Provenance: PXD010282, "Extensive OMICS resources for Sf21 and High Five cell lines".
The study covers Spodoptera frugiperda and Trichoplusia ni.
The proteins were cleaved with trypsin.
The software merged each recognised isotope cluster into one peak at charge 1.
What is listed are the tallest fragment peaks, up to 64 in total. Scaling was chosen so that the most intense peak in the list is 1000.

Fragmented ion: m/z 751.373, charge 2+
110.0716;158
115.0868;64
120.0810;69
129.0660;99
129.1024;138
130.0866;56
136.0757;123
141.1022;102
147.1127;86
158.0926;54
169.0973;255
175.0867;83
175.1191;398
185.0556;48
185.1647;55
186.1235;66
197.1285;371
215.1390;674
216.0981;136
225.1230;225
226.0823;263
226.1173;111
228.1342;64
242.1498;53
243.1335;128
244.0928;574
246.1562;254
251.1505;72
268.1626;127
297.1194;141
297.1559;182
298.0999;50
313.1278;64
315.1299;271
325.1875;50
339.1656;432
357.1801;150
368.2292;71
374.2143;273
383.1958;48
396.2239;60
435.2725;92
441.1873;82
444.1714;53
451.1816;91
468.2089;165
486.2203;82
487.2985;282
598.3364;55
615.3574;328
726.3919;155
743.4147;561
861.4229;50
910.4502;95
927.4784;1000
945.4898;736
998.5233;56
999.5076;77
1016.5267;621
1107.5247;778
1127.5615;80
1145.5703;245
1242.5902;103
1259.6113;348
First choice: EINEAW[Oxidation]QQLQAR 90%
PTMs: oxidation on W6; Intensity explained: 62%; Bond coverage: 10 of 11; Residues whose order the peaks leave open: E1-I2
Fragment assignments:
110.0716;158 <unknown>
115.0868;64 <unknown>
120.0810;69 <unknown>
129.0660;99 <unknown>
129.1024;138 <unknown>
130.0866;56 <unknown>
136.0757;123 <unknown>
141.1022;102 <unknown>
147.1127;86 <unknown>
158.0926;54 <y1-NH3>
169.0973;255 <unknown>
175.0867;83 <unknown>
175.1191;398 <y1>
185.0556;48 <unknown>
185.1647;55 <unknown>
186.1235;66 <unknown>
197.1285;371 <unknown>
215.1390;674 <a2>
216.0981;136 <NE-CO internal>
225.1230;225 <b2-H2O>
226.0823;263 <NE-H2O internal>
226.1173;111 <unknown>
228.1342;64 <IN internal>
242.1498;53 <QL internal>
243.1335;128 <b2>
244.0928;574 <NE internal>
246.1562;254 <y2>
251.1505;72 <unknown>
268.1626;127 <unknown>
297.1194;141 <NEA-H2O internal>
297.1559;182 <unknown>
298.0999;50 <unknown>
313.1278;64 <unknown>
315.1299;271 <NEA internal>
325.1875;50 <unknown>
339.1656;432 <b3-H2O>
357.1801;150 <b3>
368.2292;71 <unknown>
374.2143;273 <y3>
383.1958;48 <unknown>
396.2239;60 <unknown>
435.2725;92 <unknown>
441.1873;82 <unknown>
444.1714;53 <unknown>
451.1816;91 <unknown>
468.2089;165 <b4-H2O>
486.2203;82 <b4>
487.2985;282 <y4>
598.3364;55 <y5-NH3>
615.3574;328 <y5>
726.3919;155 <y6-NH3>
743.4147;561 <y6>
861.4229;50 <unknown>
910.4502;95 <unknown>
927.4784;1000 <unknown>
945.4898;736 <y7>
998.5233;56 <unknown>
999.5076;77 <y8-NH3>
1016.5267;621 <y8>
1107.5247;778 <unknown>
1127.5615;80 <y9-H2O>
1145.5703;245 <y9>
1242.5902;103 <y10-NH3>
1259.6113;348 <y10>